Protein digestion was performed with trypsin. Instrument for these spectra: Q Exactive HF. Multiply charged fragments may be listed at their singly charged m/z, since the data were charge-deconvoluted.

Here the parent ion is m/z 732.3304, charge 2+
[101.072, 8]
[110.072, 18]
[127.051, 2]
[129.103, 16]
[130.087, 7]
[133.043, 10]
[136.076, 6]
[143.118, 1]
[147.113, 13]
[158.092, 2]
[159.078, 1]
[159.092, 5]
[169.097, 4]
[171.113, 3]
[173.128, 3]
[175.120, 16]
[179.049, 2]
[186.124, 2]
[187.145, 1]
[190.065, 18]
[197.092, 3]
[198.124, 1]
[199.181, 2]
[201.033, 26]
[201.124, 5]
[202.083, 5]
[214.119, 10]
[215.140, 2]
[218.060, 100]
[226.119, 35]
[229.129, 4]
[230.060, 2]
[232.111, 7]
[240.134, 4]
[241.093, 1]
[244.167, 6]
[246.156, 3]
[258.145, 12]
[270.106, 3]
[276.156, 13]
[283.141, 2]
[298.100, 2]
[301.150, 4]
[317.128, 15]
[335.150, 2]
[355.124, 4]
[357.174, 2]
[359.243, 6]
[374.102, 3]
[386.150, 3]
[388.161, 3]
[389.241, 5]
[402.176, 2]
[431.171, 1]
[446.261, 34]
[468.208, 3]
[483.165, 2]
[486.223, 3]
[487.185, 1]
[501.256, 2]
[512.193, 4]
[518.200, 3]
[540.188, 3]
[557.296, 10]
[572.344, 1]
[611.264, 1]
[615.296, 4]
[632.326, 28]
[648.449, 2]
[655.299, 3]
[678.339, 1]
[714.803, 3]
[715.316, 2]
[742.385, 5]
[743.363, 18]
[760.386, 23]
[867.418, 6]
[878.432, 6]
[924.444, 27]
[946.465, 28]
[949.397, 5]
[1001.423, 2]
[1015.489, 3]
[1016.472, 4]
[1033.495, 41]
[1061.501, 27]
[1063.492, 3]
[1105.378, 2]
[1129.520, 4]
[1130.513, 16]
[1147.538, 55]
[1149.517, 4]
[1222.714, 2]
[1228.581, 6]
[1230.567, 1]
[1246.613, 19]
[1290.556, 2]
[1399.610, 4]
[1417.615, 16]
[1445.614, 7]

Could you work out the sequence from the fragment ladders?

Precursor at m/z 732.3304 and 2+, hence neutral mass 1462.646 Da.

y series, read from the C-terminus, starting from water plus a proton (19.018):
y1 147.113: +128.095 = K
y2 276.156: +129.043 = E
y3 389.241: +113.085 = L/I
y4 446.261: +57.020 = G
y5 632.326: +186.065 = E(+57.02)
y6 760.386: +128.060 = Q
y7 946.465: +186.079 = W
y8 1033.495: +87.030 = S
y9 1147.538: +114.043 = N
y10 1246.613: +99.075 = V
Final y -> MH+: 217.04 = a gap consistent with C(+57.02) + G

b series | from N-terminus | start H+ (1.007):
b2 218.060: +217.053 = a gap consistent with C(+57.02) + G
b3 317.128: +99.068 = V
b4 431.171: +114.043 = N
b5 518.200: +87.029 = S

These steps get as far as [217.053]VNSWQE(+57.02)GLEK, leaving the gaps open. Any L could be I.

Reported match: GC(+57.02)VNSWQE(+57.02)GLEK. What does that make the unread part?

217.053 = GC(+57.02) (calculated 217.052)
Peptide mass: 1462.651 Da (calculated).

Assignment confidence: 90%
What each peak is:
- 101.072: imm(Q)
- 129.103: y1-18
- 130.087: y1-17
- 133.043: imm(C(cam))
- 143.118: internal GL-28
- 147.113: y1
- 159.092: imm(W)
- 171.113: internal GL
- 186.124: internal VN-28
- 190.065: a2
- 202.083: internal NS
- 214.119: internal VN
- 218.060: b2
- 258.145: y2-18
- 276.156: y2
- 283.141: internal VNS-18
- 301.150: internal VNS
- 317.128: b3
- 388.161: internal NSW
- 389.241: y3
- 402.176: internal SWQ
- 431.171: b4
- 446.261: y4
- 486.223: internal E(+57.02)GLE
- 518.200: b5
- 615.296: y5-17
- 632.326: y5
- 743.363: y6-17
- 760.386: y6
- 946.465: y7
- 1015.489: y8-18
- 1016.472: y8-17
- 1033.495: y8
- 1129.520: y9-18
- 1130.513: y9-17
- 1147.538: y9
- 1246.613: y10